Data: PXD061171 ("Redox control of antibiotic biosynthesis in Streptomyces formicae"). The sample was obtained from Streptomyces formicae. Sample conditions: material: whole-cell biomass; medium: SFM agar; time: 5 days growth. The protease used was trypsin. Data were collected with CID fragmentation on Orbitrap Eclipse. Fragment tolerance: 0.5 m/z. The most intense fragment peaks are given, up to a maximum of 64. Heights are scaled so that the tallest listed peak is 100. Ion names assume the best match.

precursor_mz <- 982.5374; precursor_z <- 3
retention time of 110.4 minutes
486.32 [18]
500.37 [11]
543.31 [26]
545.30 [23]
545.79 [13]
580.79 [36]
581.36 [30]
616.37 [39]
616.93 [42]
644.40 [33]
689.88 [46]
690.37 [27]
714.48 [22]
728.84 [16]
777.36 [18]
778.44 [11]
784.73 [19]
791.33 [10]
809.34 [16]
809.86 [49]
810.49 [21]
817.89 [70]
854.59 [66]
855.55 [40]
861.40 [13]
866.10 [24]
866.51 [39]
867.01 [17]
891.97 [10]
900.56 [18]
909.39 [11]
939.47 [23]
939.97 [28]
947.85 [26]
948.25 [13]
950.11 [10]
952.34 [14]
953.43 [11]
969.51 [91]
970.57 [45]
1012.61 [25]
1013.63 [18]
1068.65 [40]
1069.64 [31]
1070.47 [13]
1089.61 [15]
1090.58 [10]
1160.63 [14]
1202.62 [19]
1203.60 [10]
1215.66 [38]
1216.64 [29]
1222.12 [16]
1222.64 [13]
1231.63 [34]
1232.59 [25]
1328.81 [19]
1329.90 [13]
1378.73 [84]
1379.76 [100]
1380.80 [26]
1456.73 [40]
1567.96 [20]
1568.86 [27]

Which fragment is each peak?
486.32 y4, 543.31 y5, 545.30 b2-18 or b7^2+, 644.40 y6, 777.36 b4, 778.44 b4 isotope, 784.73 y15^2+, 809.86 b13^2+, 854.59 y8, 855.55 y8 isotope, 866.10 b14^2+, 939.97 b15^2+, 969.51 y9, 970.57 y9 isotope, 1068.65 y10, 1069.64 y10 isotope, 1089.61 b7, 1090.58 b7 isotope, 1160.63 b8, 1202.62 b20^2+, 1215.66 y11, 1216.64 y11 isotope, 1231.63 b9, 1232.59 b9 isotope, 1328.81 y12, 1329.90 y12 isotope, 1378.73 b10, 1567.96 y15

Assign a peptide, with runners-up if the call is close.
[TMTpro]-EEVDAQIAAFPAALFVDPLTGPITR 99%

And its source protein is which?
histidine kinase (J4032_35985, A0ABY3X022), residues 1195 to 1219; the same sequence is also encoded elsewhere (other genes: 1).

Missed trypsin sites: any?
There are none.